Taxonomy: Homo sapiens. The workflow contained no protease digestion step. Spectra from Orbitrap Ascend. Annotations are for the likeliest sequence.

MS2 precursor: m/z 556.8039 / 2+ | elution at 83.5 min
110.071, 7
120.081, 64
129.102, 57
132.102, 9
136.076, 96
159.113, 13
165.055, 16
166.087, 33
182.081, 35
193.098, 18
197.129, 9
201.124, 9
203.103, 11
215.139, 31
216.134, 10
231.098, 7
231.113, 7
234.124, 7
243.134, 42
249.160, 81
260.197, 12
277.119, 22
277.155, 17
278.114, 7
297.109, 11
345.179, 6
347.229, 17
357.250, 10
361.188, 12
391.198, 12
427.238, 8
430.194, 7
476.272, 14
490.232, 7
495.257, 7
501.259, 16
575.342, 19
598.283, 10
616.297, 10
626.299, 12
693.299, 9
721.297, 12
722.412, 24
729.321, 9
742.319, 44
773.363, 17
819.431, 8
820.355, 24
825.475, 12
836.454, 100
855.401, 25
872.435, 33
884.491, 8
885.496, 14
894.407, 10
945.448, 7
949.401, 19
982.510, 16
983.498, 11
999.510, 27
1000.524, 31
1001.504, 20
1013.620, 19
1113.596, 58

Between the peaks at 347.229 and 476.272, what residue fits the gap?
The distance between the peaks is 129.043, which fits the residue mass of glutamate (E), 129.043.

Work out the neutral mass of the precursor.
1111.593 Da, which is the difference m/z − 1.00728 multiplied by 2.

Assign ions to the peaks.
132.102: y1+
260.197: y2+
347.229: y3+
476.272: y4+
575.342: y5+
722.412: y6+
836.454: y7+
999.510: y8+
277.155: b2+
391.198: b3+
819.431: y7-NH3+
249.160: a2+
345.179: ESK internal
361.188: NFV internal
490.232: NFVE internal
120.081: immonium F
136.076: immonium Y

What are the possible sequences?
IYNFVESKL [99%]
Apparently also in the isolation window: IEVFMKNSF, charge 2, m/z 557.78; its peaks: y1+ 166.087, b2+ 243.134, y4+ 495.257, y5+ 626.299, y6+ 773.363, y7+ 872.435